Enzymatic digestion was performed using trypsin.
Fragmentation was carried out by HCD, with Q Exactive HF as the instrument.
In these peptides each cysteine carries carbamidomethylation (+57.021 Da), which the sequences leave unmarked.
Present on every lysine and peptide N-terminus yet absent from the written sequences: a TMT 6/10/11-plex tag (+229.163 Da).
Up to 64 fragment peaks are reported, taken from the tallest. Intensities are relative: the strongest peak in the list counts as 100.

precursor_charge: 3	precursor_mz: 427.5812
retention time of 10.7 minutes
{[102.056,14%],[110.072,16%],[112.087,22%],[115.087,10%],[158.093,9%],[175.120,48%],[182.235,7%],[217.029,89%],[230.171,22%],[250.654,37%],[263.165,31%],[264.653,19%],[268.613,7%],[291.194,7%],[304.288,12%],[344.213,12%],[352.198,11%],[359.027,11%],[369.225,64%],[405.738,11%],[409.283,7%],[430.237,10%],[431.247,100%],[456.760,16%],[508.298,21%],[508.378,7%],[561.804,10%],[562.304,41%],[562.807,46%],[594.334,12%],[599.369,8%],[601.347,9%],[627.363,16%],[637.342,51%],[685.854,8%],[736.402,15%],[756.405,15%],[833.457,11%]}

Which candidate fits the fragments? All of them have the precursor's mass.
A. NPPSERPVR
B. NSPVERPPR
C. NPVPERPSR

NSPVERPPR, listed as B. Matched b and y ions: 2 for A, 8 for B and 2 for C.

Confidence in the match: firm, 99%
Peak assignments: {"y1": 175.120, "y3": 369.225, "y4^2": 263.165, "b1": 344.213, "b2": 431.247, "b4": 627.363, "b5": 756.405, "b6^2": 456.760, "y1-NH3": 158.093, "y3-NH3": 352.198, "y4-NH3": 508.298, "y5-NH3": 637.342, "y6-NH3": 736.402, "y7-NH3": 833.457, "a4": 599.369, "E immonium": 102.056, "R-NH3 immonium": 112.087, "tag ion": 230.171}